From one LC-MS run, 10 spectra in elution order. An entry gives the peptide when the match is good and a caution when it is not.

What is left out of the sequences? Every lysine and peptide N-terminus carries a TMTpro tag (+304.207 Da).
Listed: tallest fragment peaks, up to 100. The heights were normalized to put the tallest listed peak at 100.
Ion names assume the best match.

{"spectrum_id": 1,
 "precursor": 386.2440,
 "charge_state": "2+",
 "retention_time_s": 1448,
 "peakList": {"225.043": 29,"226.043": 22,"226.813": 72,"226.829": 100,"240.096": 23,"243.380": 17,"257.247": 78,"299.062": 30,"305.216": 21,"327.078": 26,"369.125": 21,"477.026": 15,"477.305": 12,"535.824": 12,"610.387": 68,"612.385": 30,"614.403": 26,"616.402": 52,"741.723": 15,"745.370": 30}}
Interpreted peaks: nothing assigned
Peptide candidates: not identified

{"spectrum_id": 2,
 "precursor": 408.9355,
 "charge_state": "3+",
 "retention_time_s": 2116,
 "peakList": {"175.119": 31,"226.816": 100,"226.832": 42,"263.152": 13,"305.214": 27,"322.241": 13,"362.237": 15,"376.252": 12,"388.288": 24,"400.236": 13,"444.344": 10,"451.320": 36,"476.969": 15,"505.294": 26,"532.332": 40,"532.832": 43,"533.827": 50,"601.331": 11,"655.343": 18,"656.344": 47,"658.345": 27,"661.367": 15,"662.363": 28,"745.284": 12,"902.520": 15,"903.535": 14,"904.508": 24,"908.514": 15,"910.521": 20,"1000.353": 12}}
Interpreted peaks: nothing assigned
Peptide candidates: unidentified

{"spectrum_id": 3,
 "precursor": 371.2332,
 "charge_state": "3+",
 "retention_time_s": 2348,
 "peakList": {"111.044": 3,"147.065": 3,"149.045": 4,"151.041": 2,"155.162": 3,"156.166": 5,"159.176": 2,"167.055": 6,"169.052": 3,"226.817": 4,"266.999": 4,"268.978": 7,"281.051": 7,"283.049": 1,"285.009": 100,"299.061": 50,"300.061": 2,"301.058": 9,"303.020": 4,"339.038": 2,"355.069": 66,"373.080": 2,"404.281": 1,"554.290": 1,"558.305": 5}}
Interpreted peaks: nothing assigned
Peptide candidates: unassigned

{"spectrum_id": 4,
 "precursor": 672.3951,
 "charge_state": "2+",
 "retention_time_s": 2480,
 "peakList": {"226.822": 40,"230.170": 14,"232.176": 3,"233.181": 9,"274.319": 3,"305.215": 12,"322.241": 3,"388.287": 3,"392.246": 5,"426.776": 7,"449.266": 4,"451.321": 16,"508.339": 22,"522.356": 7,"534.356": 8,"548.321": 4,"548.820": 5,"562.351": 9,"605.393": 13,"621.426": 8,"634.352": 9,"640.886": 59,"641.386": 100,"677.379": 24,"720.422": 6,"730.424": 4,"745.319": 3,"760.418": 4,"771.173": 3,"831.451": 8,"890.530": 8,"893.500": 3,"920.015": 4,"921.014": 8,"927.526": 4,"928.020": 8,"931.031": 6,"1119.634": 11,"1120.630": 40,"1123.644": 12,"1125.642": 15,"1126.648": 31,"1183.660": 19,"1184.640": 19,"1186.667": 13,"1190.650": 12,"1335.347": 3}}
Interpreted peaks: 451.321: y1, 522.356: y2, 392.246: b1, 449.266: b2, 562.351: b3, 534.356: a3, 305.215: tag ion
Peptide candidates:
1) SGIEMAK, toss-up

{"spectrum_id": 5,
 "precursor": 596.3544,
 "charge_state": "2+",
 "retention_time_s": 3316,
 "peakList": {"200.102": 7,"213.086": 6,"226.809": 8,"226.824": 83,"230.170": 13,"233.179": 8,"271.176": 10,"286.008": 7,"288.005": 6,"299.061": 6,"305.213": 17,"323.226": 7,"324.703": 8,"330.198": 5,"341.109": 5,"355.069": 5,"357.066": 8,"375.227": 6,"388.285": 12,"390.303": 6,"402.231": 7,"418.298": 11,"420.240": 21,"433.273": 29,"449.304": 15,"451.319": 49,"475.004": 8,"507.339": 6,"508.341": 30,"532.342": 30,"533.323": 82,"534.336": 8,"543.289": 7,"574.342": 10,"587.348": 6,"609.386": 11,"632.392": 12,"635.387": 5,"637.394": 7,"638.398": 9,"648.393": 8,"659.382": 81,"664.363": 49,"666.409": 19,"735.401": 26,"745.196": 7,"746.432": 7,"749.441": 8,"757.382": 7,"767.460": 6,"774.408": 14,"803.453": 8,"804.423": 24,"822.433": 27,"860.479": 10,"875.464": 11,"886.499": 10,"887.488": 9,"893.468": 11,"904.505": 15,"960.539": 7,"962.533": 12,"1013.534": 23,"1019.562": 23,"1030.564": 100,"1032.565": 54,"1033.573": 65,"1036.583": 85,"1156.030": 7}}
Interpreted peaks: 659.382: y6, 330.198: y6++, 774.408: y7, 418.298: b1, 533.323: b2, 632.392: b3, 746.432: b4, 803.453: b5, 904.505: b6, 271.176: y2-NH3, 543.289: y5-NH3, 757.382: y7-NH3, 886.499: b6-H2O, 887.488: b6-NH3, 390.303: a1, 587.348: prec-H2O++, 305.213: tag ion
Peptide candidates:
1) LDVNGTLR, very likely
Theoretical neutral mass: 1190.6944 Da
Probable co-eluting peptide: DLMASAQTGTGK/3 at m/z 596.67, with 451.319: y1, 508.341: y2, 609.386: y3, 664.363: b3, 666.409: y4, 735.401: b4, 767.460: y5, 822.433: b5, 893.468: b6

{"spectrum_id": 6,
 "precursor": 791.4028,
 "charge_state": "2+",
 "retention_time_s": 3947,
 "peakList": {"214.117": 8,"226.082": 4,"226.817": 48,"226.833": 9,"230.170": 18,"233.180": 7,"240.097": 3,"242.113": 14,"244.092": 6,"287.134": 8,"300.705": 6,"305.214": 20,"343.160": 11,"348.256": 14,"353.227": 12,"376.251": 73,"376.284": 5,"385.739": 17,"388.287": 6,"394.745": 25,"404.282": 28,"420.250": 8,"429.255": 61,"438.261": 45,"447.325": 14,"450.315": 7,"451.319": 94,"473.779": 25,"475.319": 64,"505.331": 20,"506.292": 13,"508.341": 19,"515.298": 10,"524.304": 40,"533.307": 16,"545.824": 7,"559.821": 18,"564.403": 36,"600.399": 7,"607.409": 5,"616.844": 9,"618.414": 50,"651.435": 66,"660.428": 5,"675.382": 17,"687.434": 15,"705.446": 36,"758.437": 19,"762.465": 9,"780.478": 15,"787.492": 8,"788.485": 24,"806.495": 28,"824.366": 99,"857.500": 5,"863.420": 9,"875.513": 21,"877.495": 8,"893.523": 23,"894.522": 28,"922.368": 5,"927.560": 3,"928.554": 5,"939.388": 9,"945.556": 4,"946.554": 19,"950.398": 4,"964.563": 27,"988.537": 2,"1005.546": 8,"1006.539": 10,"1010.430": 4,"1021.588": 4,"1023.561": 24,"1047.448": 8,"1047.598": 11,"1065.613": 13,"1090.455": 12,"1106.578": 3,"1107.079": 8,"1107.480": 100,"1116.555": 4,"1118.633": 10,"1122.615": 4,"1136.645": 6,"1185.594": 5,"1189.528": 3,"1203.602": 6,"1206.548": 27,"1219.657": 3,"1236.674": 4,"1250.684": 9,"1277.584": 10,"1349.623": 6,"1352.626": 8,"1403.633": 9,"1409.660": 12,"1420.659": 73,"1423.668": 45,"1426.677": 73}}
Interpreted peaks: nothing assigned
Peptide candidates: none found
Seems to contain ions of: VTLSTSATANVENESLK/3 at m/z 791.44, with 451.319: y1, 505.331: b2, 564.403: y2, 618.414: b3, 651.435: y3, 705.446: b4, 780.478: y4, 806.495: b5, 893.523: b6, 894.522: y5, 964.563: b7, 1023.561: y6, 1065.613: b8, 1136.645: b9, 1236.674: y8, 1250.684: b10

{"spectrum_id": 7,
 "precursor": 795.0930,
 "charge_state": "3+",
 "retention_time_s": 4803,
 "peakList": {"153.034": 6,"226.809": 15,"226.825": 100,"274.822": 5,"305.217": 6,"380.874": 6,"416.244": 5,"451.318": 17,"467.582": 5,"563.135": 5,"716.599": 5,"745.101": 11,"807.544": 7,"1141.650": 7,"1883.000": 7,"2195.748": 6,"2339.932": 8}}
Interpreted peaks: nothing assigned
Peptide candidates: unknown

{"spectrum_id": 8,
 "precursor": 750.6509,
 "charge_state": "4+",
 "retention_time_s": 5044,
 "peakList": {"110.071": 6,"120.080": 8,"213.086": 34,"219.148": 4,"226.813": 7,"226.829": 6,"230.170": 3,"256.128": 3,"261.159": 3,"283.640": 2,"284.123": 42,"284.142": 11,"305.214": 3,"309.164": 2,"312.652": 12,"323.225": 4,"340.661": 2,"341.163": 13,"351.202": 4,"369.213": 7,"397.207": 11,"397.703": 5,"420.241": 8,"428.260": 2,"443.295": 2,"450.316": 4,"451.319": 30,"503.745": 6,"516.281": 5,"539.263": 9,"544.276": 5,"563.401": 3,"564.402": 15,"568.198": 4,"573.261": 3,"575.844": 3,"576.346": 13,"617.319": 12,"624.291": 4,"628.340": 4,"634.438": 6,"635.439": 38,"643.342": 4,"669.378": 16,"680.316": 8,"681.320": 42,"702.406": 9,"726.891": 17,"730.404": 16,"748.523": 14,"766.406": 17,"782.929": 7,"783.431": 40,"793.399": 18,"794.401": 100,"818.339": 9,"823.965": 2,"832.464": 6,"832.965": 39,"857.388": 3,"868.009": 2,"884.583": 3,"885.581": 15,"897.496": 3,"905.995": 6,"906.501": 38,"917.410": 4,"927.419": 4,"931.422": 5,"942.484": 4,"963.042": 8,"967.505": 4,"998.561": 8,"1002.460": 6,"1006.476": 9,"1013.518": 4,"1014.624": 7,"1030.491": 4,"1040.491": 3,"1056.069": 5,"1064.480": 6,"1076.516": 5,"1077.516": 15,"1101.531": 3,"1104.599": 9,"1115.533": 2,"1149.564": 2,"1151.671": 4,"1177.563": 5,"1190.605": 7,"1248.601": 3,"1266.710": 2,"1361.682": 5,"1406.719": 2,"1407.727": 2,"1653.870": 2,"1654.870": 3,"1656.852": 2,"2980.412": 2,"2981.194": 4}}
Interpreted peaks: nothing assigned
Peptide candidates: unidentified

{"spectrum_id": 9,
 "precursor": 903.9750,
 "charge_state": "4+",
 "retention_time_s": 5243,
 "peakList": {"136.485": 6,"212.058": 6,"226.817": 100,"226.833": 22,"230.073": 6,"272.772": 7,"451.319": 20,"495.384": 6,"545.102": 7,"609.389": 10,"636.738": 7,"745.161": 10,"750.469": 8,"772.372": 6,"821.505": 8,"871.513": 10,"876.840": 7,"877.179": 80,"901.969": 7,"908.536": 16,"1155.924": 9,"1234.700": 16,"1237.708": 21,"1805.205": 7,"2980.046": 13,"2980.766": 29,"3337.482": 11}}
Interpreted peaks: nothing assigned
Peptide candidates: no reliable match

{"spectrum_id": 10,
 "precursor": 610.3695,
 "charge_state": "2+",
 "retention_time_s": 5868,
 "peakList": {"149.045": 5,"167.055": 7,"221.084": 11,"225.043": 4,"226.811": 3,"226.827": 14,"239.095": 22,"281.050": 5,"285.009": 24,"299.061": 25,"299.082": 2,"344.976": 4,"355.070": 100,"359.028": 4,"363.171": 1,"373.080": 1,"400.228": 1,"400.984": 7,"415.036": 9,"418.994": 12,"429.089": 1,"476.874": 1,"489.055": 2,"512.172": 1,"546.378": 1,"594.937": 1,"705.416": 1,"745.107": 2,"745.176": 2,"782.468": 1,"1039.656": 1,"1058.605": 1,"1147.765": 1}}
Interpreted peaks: nothing assigned
Peptide candidates: no peptide assigned

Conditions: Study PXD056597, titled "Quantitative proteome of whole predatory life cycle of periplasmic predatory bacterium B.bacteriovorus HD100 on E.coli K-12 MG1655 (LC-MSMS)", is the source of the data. Sample from Bdellovibrio bacteriovorus HD100. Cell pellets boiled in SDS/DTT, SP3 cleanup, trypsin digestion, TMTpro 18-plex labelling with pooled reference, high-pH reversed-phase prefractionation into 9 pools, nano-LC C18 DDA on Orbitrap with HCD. Digest: trypsin. What were the spectra measured on? Orbitrap Fusion Lumos.